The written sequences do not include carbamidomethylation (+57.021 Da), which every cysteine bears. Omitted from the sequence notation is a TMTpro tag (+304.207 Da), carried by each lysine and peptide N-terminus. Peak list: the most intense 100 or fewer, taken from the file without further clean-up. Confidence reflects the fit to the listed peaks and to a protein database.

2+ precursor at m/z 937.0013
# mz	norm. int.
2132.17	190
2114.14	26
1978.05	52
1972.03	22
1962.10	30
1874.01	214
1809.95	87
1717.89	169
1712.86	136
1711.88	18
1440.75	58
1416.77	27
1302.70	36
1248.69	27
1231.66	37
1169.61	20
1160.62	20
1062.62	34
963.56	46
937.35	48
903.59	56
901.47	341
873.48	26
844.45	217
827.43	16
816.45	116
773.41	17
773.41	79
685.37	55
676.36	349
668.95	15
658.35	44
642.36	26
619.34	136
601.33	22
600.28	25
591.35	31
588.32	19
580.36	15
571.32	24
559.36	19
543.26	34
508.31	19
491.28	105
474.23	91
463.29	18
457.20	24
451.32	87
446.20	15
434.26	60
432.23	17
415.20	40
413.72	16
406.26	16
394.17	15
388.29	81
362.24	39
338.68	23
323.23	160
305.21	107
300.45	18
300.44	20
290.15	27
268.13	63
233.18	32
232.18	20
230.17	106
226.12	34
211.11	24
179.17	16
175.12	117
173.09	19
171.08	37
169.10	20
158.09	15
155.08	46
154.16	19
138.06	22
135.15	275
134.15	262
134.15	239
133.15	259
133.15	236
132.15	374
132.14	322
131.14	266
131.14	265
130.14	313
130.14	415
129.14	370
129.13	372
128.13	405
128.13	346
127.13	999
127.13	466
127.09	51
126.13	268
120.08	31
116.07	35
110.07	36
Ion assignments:
110.07: imm. H
126.13: tag reporter
127.13: tag reporter
127.13: tag reporter
128.13: tag reporter
128.13: tag reporter
129.13: tag reporter
129.14: tag reporter
130.14: tag reporter
130.14: tag reporter
131.14: tag reporter
131.14: tag reporter
132.14: tag reporter
132.15: tag reporter
133.15: tag reporter
133.15: tag reporter
134.15: tag reporter
134.15: tag reporter
135.15: tag reporter
158.09: y1-17
175.12: y1
305.21: whole tag
406.26: a1
434.26: b1
559.36: y5
571.32: b2
642.36: b3
1160.62: y10
1231.66: y11
1302.70: y12
Suggested sequence: EHAATLEEELALSR [90%]
Molecular formula: C74[13C]7H134N20[15N]2O28; Monoisotopic mass: 1871.9913 Da; Error: -1.8 ppm; Bonds covered: 6 of 13; Protein match: Protein O-linked-mannose beta-1,4-N-acetylglucosaminyltransferase 2 (POMGNT2, Q8NAT1); Residues: 27-40; Protein's organism: Homo sapiens; Observed mass: 1871.988 Da; Residues whose order the peaks leave open: T5-E9, L10-S13

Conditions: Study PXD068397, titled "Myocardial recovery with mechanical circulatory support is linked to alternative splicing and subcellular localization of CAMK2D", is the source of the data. Sample: Homo sapiens. Digestion of the proteins employed trypsin. MS used: Q Exactive HF-X. Multiply charged fragments may be listed at their singly charged m/z, since the data were charge-deconvoluted.